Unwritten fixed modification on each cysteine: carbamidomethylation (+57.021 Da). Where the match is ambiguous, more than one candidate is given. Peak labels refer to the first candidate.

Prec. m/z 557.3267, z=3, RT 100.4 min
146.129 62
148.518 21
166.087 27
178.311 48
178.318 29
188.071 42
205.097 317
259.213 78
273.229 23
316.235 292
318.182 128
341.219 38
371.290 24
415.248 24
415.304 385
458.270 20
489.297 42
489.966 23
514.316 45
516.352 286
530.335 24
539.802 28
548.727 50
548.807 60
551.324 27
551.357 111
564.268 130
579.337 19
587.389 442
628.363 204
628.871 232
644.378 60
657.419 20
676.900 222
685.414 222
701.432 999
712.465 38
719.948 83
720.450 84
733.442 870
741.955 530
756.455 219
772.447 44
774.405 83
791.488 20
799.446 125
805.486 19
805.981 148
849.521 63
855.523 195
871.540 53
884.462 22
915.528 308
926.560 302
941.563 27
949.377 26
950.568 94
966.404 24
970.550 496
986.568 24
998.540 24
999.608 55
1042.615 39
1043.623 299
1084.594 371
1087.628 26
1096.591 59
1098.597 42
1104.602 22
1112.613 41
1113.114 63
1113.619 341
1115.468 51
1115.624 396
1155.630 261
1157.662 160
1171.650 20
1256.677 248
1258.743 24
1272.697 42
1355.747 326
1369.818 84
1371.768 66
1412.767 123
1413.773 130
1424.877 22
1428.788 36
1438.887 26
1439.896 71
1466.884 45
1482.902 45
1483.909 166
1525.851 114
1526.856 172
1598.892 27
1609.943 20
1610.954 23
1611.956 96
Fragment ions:
m/z 146.129: c1
m/z 205.097: y1
m/z 259.213: c2
m/z 316.235: c3
m/z 318.182: y2
m/z 415.248: z3
m/z 415.304: c4
m/z 458.270: c9++
m/z 514.316: z4
m/z 516.352: c5
m/z 530.335: y4
m/z 551.324: precursor-H2O+++
m/z 579.337: c11++
m/z 587.389: c6
m/z 628.363: z5
m/z 628.871: c12++
m/z 644.378: y5
m/z 676.900: b13++
m/z 685.414: c13++
m/z 701.432: c7
m/z 733.442: b14++
m/z 741.955: c14++
m/z 756.455: z6
m/z 855.523: z7
m/z 871.540: y7
m/z 915.528: c9
m/z 970.550: z8
m/z 986.568: y8
m/z 1042.615: c10-H
m/z 1043.623: c10
m/z 1084.594: z9
m/z 1155.630: z10
m/z 1157.662: c11
m/z 1171.650: y10
m/z 1256.677: z11
m/z 1272.697: y11
m/z 1355.747: z12
m/z 1369.818: c13
m/z 1371.768: y12
m/z 1412.767: z13
m/z 1413.773: z13+H
m/z 1428.788: y13
m/z 1482.902: c14
m/z 1525.851: z14
m/z 1526.856: z14+H
Sequence: KLGVTANDVKNVIIW
Match probability: 99%
Other possibilities: none close
PTMs: none; Molecular formula: C77H128N20O21; Monoisotopic mass: 1668.9563 Da; Mass error: +1.2 ppm; Share of listed intensity explained: 72%; Cleavages seen: 14 of 14; Source protein: Malate dehydrogenase, cytoplasmic (MDH1, P40925); Residues: 170-184; Residues the ladder does not order: none

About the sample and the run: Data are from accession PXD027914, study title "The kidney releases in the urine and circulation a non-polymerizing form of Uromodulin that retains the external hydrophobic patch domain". Organism(s): Homo sapiens. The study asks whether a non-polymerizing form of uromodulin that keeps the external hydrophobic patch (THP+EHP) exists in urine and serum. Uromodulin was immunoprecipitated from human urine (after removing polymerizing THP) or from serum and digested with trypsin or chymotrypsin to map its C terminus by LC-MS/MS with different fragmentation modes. Sample conditions: method: Orbitrap Fusion Lumos, chymotrypsin digest, EThcD. The peptides result from digestion with chymotrypsin. Fragmentation method: EThcD.